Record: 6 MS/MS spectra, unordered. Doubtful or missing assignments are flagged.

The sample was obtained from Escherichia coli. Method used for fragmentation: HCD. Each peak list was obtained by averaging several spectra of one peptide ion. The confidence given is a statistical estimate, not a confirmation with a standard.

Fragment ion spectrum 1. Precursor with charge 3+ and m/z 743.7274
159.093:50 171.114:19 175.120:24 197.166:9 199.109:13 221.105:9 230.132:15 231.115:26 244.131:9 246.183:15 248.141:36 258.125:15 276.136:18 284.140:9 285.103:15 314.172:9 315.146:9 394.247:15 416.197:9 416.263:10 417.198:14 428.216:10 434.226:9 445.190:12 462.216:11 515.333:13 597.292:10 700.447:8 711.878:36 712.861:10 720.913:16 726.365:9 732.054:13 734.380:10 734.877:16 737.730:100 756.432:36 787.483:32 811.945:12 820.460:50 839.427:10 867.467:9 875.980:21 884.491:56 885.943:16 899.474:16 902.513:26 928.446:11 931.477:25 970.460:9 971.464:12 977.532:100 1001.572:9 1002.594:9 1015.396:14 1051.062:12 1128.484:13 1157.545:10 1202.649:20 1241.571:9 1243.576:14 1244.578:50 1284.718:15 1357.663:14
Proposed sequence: QFWQQARPWVDSGKVQLR [99%]
Theoretical neutral mass: 2228.1603 Da | Share of listed intensity explained: 59% | From protein: Thiol:disulfide interchange protein DsbG (dsbG, P77202)
Annotation: precursor-H2O+++ (737.730), y16++ (977.532), y15++ (884.491), immonium W (159.093), y14++ (820.460), a2 (248.141), y13++ (756.432), y7 (787.483), y8 (902.513), y1 (175.120), y15-NH3++ (875.980), b2 (276.136), y12++ (720.913), b2-H2O (258.125), y11 (1284.718), y7++ (394.247), y4 (515.333), b3-NH3 (445.190), y17++ (1051.062), y14-NH3++ (811.945), b3 (462.216), b7-NH3 (928.446), y3 (416.263), b11-H2O++ (712.861), int. WQ (315.146), int. PW (284.140), y9 (1001.572), a3 (434.226), y6 (700.447)

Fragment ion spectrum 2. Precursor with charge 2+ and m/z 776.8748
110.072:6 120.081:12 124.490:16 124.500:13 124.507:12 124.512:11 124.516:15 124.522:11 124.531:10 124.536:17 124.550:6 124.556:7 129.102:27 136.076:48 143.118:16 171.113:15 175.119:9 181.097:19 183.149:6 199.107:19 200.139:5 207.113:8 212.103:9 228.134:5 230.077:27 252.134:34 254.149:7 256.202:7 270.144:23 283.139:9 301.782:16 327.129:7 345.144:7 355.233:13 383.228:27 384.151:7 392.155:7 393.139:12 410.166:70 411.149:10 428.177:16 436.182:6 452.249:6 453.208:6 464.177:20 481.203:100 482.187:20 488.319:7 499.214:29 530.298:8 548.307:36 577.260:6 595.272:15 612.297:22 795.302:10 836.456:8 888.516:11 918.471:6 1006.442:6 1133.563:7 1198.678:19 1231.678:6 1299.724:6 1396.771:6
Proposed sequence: QSGFSQADVDVMLR [60%]
Annotation: immonium F (120.081), y1 (175.119), y10 (1133.563), y8 (918.471)

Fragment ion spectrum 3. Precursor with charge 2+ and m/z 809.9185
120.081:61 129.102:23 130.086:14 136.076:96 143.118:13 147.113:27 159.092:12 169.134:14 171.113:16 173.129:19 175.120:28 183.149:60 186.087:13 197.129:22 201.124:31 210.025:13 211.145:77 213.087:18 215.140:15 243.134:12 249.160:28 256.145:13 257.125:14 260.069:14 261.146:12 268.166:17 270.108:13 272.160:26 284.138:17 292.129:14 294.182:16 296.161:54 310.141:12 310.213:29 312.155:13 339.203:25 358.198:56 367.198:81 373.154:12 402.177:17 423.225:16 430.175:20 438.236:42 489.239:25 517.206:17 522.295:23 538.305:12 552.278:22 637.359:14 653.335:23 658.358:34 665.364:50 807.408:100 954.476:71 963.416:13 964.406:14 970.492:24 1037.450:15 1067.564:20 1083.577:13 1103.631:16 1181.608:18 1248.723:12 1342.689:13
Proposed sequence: Q(pyro)LAAANIFPGDMLFK [99%]
Theoretical neutral mass: 1617.8225 Da | Share of listed intensity explained: 44% | From protein: Isocitrate dehydrogenase kinase/phosphatase (aceK, P11071)
Annotation: y7 (807.408), b4 (367.198), y8 (954.476), immonium F (120.081), b3 (296.161), b7 (665.364), b5 (438.236), y1 (147.113), a4 (339.203), y5 (653.335), y1-H2O (129.102), a2 (197.129), b6 (552.278), y9 (1067.564), y10 (1181.608), a3 (268.166), y2 (294.182), y1-NH3 (130.086), int. AAN (257.125), a7 (637.359), int. PGD (270.108), y4 (538.305)

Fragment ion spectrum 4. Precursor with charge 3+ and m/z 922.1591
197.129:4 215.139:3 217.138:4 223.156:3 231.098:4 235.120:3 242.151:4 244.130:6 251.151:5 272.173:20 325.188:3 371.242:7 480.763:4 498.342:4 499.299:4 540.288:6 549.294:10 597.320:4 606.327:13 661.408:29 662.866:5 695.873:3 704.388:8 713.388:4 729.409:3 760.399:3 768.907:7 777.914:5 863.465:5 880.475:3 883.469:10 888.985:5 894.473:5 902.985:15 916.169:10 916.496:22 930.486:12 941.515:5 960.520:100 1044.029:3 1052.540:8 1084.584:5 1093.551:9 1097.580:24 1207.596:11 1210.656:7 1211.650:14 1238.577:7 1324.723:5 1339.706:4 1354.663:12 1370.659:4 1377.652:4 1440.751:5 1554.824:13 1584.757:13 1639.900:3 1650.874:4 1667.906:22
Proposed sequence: QLLREQDSLQLTELHPSDYPLLR [99%]
Theoretical neutral mass: 2763.4555 Da | Share of listed intensity explained: 76%
Annotation: y8 (960.520), y5 (661.408), y9 (1097.580), precursor-NH3+++ (916.496), b14 (1667.906), b15++ (902.985), b10 (1211.650), b13 (1554.824), b10++ (606.327), y9++ (549.294), b7 (883.469), precursor-H2O+++ (916.169), b18++ (1052.540), b12-H2O++ (704.388), b13-H2O++ (768.907), y10 (1210.656), y9-H2O++ (540.288), b11++ (662.866), y12 (1440.751), b13++ (777.914), y7 (863.465), y15-H2O++ (888.985), int. LH (251.151), b15-NH3++ (894.473), b11 (1324.723), y16++ (941.515), b10-H2O++ (597.320), y11 (1339.706), int. TE (231.098), b12++ (713.388), y8++ (480.763), y4 (498.342), b14-NH3 (1650.874), int. LT-H2O (197.129), b2 (242.151), b18-NH3++ (1044.029), int. LT (215.139), a14 (1639.900), int. HP (235.120), int. LH-CO (223.156)

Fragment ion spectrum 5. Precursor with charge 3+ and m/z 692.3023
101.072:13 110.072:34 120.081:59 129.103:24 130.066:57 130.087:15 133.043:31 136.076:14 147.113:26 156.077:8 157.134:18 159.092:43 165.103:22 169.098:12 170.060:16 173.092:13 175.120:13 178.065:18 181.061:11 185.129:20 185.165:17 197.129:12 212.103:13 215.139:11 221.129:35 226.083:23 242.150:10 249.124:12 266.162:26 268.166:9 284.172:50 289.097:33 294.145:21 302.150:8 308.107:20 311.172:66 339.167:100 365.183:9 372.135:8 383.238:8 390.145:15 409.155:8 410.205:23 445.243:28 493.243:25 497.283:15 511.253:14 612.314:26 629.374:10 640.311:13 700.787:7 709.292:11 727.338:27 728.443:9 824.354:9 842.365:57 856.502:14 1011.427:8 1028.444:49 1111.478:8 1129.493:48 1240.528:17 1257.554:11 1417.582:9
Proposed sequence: Q(pyro)NLATFC(cam)QTWDDDNVHK [99%]
Theoretical neutral mass: 2073.8851 Da | Share of listed intensity explained: 76%
Annotation: b3 (339.167), a3 (311.172), immonium F (120.081), y7 (842.365), y2 (284.172), y8 (1028.444), y9 (1129.493), immonium W (159.092), int. TF-CO (221.129), immonium H (110.072), int. C(cam)Q (289.097), immonium C(cam) (133.043), y6 (727.338), y1 (147.113), y2-H2O (266.162), y5 (612.314), b5-H2O (493.243), y1-H2O (129.103), b4 (410.205), b2 (226.083), int. LA (185.129), int. FC(cam) (308.107), int. LA-CO (157.134), y10-NH3 (1240.528), y1-NH3 (130.087), int. C(cam)QT (390.145), y4 (497.283), b5 (511.253), int. AT (173.092), immonium Q (101.072), b6-H2O (640.311), int. TF (249.124), y11++ (709.292), y10 (1257.554), y11 (1417.582), y7-H2O (824.354), int. TFC(cam) (409.155), y8-NH3 (1011.427), y3 (383.238), y9-H2O (1111.478), int. C(cam)QT-H2O (372.135), y11-NH3++ (700.787)

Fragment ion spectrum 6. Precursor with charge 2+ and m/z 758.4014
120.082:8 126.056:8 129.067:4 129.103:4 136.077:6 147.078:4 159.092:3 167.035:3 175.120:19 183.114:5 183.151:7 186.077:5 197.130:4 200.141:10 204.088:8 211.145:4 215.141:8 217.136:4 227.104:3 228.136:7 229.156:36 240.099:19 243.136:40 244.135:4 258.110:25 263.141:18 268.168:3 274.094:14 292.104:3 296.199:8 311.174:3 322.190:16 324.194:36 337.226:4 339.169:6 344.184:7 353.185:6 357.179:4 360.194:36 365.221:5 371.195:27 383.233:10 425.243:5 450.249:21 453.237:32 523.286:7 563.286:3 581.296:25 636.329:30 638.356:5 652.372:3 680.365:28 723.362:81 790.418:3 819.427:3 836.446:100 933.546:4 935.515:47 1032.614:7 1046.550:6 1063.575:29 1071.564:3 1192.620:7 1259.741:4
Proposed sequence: Q(pyro)VLEQVLSWQFR [99%]
Theoretical neutral mass: 1514.7882 Da | Share of listed intensity explained: 75% | From protein: Ubiquinone biosynthesis accessory factor UbiT (ubiT, P64599)
Annotation: y6 (836.446), y5 (723.362), y7 (935.515), int. LE (243.136), b3 (324.194), b4 (453.237), y4 (636.329), y8 (1063.575), b6 (680.365), int. LEQ (371.195), int. EQ (258.110), b5 (581.296), y3 (450.249), y1 (175.120), int. EQ-H2O (240.099), y2 (322.190), int. QV-CO (200.141), int. LE-CO (215.141), a3 (296.199), immonium F (120.082), int. QV (228.136), y9 (1192.620), y8-H2O++ (523.286), y8-NH3 (1046.550), int. EQV-H2O (339.169), int. LEQ-H2O (353.185), a2 (183.114), a4 (425.243), int. LE iso1 (244.135), int. EQV (357.179), a6 (652.372), immonium W (159.092), b5-H2O (563.286), y6-NH3 (819.427)